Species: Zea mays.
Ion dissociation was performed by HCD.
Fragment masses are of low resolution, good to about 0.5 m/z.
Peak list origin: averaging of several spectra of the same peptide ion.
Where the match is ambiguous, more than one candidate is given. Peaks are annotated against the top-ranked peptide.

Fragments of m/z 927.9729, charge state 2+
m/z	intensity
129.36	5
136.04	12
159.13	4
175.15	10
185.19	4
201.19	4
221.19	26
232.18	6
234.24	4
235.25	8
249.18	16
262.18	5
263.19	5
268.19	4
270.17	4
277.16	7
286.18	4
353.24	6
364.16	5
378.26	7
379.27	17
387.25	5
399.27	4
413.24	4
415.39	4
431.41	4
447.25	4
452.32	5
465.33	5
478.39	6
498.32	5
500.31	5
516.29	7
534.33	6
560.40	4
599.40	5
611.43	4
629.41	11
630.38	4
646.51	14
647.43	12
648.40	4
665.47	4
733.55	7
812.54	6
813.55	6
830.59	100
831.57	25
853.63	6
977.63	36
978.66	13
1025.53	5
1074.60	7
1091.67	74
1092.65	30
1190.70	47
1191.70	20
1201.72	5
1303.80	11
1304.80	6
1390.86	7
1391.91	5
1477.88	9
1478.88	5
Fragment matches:
175.15: y1
221.19: a2
249.18: b2
378.26: b3
379.27: y3
447.25: b4-18
465.33: b4
478.39: y4
534.33: b5-18
629.41: y6-17
630.38: y6-17 M+1
646.51: y6
665.47: b6
733.55: y7
812.54: y8-18
813.55: y8-17
830.59: y8
831.57: y8 M+1
977.63: y9
978.66: y9 M+1
1025.53: b9
1074.60: y10-17
1091.67: y10
1092.65: y10 M+1
1190.70: y11
1303.80: y12
1304.80: y12 M+1
1390.86: y13
1391.91: y13 M+1
1477.88: y14
1478.88: y14 M+1
Hits: {"TFESSLVNFPSPAVFGR": "99%"}
Formula: C86H127N21O25
Backbone bonds with an ion: 13 of 16
Residues the ladder does not order: T1-F2, P12-A13, F15-G16